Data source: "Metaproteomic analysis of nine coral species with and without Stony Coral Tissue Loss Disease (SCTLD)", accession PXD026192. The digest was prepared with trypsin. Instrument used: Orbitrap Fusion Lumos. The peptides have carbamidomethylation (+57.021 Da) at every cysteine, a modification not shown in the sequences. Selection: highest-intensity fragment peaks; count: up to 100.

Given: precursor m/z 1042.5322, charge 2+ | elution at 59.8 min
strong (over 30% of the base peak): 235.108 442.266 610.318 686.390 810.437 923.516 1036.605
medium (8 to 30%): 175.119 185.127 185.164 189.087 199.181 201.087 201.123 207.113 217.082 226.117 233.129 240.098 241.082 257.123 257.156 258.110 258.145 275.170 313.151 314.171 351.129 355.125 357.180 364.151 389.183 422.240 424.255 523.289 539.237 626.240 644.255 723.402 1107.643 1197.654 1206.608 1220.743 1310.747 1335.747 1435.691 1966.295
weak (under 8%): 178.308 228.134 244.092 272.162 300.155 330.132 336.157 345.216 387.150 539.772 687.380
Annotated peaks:
275.170  y2 +QK
422.240  y3 +F
523.289  y4 +T
610.318  y5 +S
723.402  y6 +I
810.437  y7 +S
923.516  y8 +L
1036.605  y9 +L
1107.643  y10 +A
1335.747  y12 +DL
235.108  b2 +YA
364.151  b3 +E
258.145  y2-NH3
207.113  a2
336.157  a3
300.155  int DLA
330.132  int AEE
387.150  int EEQ
Top candidate: YAEEQQDLALLSISTFQK (99%)
Modified residues: none | Formula: C93H146N22O32 | Calculated mass: 2083.0474 Da | Intensity explained: 40% | Bond coverage: 12 of 17 | Precursor neutral mass: 2083.050 Da | Order not fixed by the main ion series: Y1-A2, E4-Q6, D7-L8, Q17-K18